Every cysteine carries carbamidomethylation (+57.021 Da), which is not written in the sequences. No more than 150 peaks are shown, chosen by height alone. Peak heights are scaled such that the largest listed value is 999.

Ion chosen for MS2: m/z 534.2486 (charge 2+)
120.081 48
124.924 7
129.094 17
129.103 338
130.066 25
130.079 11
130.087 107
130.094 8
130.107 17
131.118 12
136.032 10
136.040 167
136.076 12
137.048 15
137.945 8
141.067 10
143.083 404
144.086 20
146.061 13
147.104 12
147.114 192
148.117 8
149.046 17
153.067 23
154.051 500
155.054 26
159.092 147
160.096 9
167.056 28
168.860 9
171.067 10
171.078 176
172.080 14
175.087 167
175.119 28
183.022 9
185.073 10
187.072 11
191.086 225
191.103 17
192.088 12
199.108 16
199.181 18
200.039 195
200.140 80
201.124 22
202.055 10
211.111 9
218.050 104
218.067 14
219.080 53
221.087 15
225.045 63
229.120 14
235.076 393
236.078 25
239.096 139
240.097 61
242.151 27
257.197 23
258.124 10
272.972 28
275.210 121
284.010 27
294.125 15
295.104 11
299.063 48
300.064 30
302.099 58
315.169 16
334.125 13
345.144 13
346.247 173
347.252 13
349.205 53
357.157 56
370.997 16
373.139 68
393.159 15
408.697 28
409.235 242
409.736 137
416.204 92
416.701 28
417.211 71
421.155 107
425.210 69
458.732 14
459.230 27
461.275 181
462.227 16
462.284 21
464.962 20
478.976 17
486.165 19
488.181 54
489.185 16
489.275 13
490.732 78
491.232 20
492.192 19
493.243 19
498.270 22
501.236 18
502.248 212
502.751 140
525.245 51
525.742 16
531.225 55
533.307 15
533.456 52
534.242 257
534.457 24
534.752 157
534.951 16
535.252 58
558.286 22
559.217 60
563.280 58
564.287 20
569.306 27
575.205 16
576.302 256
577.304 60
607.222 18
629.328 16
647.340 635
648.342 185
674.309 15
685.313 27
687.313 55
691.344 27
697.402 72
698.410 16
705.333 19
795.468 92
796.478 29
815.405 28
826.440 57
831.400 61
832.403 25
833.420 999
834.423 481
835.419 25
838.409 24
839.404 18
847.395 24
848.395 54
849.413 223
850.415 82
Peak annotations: 147.114: y_1 | 275.210: y_2 | 346.247: y_3 | 461.275: y_4 | 576.302: y_5 | 647.340: y_6 | 833.420: y_7 | 490.732: y_8++ | 235.076: b_2 | 421.155: b_3 | 492.192: b_4 | 607.222: b_5 | 129.103: y_1-H2O | 130.087: y_1-NH3 | 257.197: y_2-H2O | 558.286: y_5-H2O | 629.328: y_6-H2O | 315.169: y_6-H2O++ | 815.405: y_7-H2O | 408.697: y_7-NH3++ | 458.732: y_8-CH4SO++ | 171.078: b_2-CH4SO | 357.157: b_3-CH4SO | 393.159: a_3 | 502.248: precursor-CH4SO++ | 525.245: precursor-H2O++ | 187.072: int AD | 200.140: int AK | 258.124: int WA | 302.099: int ADD | 334.125: int M[Oxidation]W | 373.139: int ADDA | 488.181: int WADD | 159.092: immonium W | 148.117: y_1 iso1 | 160.096: immonium W iso1 | 172.080: b_2-CH4SO iso1 | 236.078: b_2 iso1 | 347.252: y_3 iso1 | 489.185: int WADD iso1 | 491.232: y_8++ iso1 | 502.751: precursor-CH4SO++ iso1 | 525.742: precursor-H2O++ iso1 | 577.304: y_5 iso1 | 648.342: y_6 iso1 | 834.423: y_7 iso1 | 835.419: y_7 iso2
Likeliest peptide: SM[Oxidation]WADDAKK, probability 0.99
Theoretical neutral mass: 1066.4753 Da | Error: +6.8 ppm | Intensity explained: 51% | Source protein: DNA polymerase eta (POLH, Q9Y253) | Protein positions: 62-70 | Measured neutral mass: 1066.483 Da

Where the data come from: The sample under study is from Homo sapiens. The protein sample was treated with trypsin for digestion. Fragmented by HCD.